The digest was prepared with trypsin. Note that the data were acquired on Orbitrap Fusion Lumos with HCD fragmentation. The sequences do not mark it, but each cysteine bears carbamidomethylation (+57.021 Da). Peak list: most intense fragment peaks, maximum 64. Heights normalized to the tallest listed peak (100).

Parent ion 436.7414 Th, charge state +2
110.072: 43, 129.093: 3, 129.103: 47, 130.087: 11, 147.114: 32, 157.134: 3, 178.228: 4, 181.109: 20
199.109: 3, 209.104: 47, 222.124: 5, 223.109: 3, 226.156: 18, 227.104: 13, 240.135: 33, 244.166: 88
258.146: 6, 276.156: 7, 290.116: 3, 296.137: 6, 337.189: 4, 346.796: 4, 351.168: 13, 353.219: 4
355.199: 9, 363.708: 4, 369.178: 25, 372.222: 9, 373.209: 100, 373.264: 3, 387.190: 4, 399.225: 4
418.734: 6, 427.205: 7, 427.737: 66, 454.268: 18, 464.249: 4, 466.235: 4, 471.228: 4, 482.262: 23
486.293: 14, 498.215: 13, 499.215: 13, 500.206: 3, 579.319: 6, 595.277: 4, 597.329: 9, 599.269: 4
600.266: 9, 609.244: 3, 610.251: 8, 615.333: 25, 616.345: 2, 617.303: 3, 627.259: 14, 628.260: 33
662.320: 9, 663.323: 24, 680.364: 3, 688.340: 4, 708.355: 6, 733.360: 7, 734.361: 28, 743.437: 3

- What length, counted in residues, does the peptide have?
  Its length is 7 residues.

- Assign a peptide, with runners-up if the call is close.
  EKEIPEK (confident, 99%)

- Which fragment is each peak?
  [(129.10, "y1-H2O"), (130.09, "y1-NH3"), (147.11, "y1"), (199.11, "int(PE-CO)"), (227.10, "int(PE)"), (240.14, "b2-H2O"), (258.15, "b2"), (276.16, "y2"), (355.20, "y3-H2O"), (363.71, "y6-NH3++"), (369.18, "b3-H2O"), (372.22, "y6++"), (373.21, "y3"), (387.19, "b3"), (427.74, "precursor-H2O++"), (482.26, "b4-H2O"), (486.29, "y4"), (579.32, "b5-H2O"), (597.33, "b5"), (615.33, "y5"), (708.36, "b6-H2O"), (743.44, "y6")]
Further peaks fit a co-eluting peptide: HASMAEPK, charge 2, m/z 435.71; its peaks: b2 209.10, y2 244.17, b3 296.14, b5 498.22, b6 627.26, y6 662.32, y7 733.36